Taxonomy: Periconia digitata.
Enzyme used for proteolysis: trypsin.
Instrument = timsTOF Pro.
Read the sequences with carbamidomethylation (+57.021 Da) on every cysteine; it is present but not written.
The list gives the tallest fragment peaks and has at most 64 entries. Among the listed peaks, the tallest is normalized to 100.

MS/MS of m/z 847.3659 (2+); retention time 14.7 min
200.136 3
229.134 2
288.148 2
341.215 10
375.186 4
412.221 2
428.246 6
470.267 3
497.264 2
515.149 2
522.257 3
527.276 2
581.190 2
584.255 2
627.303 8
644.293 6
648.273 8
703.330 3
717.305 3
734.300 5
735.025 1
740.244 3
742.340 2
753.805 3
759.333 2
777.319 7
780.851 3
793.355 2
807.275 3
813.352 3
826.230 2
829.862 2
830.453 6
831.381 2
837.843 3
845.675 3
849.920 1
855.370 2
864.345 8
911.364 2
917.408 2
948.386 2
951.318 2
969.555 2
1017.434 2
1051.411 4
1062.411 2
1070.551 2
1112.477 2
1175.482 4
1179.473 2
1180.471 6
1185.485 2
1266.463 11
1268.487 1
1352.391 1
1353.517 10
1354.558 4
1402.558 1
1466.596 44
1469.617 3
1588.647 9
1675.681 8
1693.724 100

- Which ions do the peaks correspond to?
  * 648.273 = y5
* 777.319 = y6 +E
* 864.345 = y7 +S
* 1353.517 = y12
* 1466.596 = y13 +I
* 341.215 = b3 +NII
* 428.246 = b4 +S
* 917.408 = b9
* 497.264 = b5-H2O
* 813.352 = b8-NH3
* 200.136 = a2
* 1693.724 = p

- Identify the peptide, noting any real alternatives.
  NIISSEDASEEDEQK, secure

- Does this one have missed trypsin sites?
  No, none.